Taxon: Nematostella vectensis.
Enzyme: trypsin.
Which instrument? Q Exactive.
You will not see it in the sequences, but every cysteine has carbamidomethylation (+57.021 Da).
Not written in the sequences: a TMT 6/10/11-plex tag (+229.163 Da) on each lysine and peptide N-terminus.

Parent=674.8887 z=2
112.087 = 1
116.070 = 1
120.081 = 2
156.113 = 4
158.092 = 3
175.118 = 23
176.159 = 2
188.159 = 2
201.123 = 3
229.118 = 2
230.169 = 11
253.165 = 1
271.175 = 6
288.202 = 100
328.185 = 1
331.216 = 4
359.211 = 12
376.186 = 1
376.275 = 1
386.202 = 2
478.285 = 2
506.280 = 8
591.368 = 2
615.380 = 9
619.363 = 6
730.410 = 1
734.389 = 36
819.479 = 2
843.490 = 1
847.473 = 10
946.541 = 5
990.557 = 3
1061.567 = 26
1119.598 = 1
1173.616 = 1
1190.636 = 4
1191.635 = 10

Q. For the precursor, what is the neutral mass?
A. 1347.763 Da, which is the difference m/z − 1.00728 multiplied by 2.

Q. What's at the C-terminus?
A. R = arginine.

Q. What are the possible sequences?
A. EFLDIVDIR
Match confidence: 99%

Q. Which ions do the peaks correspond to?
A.
imm(R-NH3)	112.087
imm(F)	120.081
y(1)-NH3	158.092
y(1)	175.118
int. LD-CO	201.123
int. LD	229.118
tag ion	230.169
y(2)-NH3	271.175
y(2)	288.202
int. DIV	328.185
a(1)	331.216
b(1)	359.211
int. FLD	376.186
y(3)-NH3	386.202
a(2)	478.285
b(2)	506.280
a(3)	591.368
y(5)	615.380
b(3)	619.363
y(6)	730.410
b(4)	734.389
a(5)	819.479
y(7)	843.490
b(5)	847.473
b(6)	946.541
y(8)	990.557
b(7)	1061.567